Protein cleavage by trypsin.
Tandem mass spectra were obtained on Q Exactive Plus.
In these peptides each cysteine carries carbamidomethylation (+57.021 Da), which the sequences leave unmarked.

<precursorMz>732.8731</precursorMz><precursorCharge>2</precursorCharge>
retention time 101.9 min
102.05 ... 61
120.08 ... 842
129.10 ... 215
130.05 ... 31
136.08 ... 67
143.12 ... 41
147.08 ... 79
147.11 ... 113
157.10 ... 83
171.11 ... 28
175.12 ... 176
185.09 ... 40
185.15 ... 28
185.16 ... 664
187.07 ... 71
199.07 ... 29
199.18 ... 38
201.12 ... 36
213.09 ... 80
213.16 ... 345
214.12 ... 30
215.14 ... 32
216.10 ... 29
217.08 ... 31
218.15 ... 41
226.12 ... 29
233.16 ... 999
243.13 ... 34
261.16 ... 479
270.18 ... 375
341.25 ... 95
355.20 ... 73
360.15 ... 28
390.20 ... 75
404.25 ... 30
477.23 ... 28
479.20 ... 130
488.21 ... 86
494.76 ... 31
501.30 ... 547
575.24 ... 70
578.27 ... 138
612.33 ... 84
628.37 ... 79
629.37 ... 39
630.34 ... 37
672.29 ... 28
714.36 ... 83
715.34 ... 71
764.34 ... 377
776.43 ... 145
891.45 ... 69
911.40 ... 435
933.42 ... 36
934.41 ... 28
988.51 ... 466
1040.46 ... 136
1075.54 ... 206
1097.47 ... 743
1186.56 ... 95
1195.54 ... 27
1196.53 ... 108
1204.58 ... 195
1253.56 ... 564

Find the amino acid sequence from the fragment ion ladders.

Precursor record: m/z 732.8731 | charge 2+ | neutral mass 1463.732 Da.

y ions, from the C-terminus, starting at water plus a proton (19.018):
y1 147.11: +128.09 = K
y2 218.15: +71.04 = A
y4 404.25: +186.10 = a gap, perhaps S + V
y5 501.30: +97.05 = P
y6 629.37: +128.07 = Q
y7 776.43: +147.06 = F
y8 891.45: +115.02 = D
y9 988.51: +97.06 = P
y10 1075.54: +87.03 = S
y11 1204.58: +129.04 = E
The whole peptide (MH+) lies 260.16 above the last y ion, matching a gap, perhaps F + L/I

b series (read from the N-terminus; start 1.007, a proton):
b2 261.16: +260.15 = a gap, perhaps F + L/I
b3 390.20: +129.04 = E
b4 477.23: +87.03 = S

The steps fix (260.15 Da)ESPDFQP(186.10 Da)AK, where a mass stands for residues that they leave open.

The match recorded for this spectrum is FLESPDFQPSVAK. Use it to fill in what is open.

260.15: FL, 260.152 by calculation
186.10: SV, 186.100 by calculation
Peptide mass: 1463.730 Da (calculated).

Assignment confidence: firm
Peak labels: imm. E = 102.05 | imm. F = 120.08 | y1-H2O = 129.10 | int. VA-CO = 143.12 | y1 = 147.11 | int. SP-CO = 157.10 | int. VA = 171.11 | int. SP = 185.09 | int. ES-H2O = 199.07 | y2-NH3 = 201.12 | int. PD = 213.09 | int. LE-CO = 215.14 | int. ES = 217.08 | y2 = 218.15 | int. QP = 226.12 | a2 = 233.16 | int. LE = 243.13 | b2 = 261.16 | int. PSVA = 355.20 | int. PDF = 360.15 | b3 = 390.20 | y4 = 404.25 | b4 = 477.23 | int. PDFQ = 488.21 | y9^2 = 494.76 | y5 = 501.30 | y6-NH3 = 612.33 | y6 = 629.37 | y7 = 776.43 | y8 = 891.45 | y9 = 988.51 | y10 = 1075.54 | y11 = 1204.58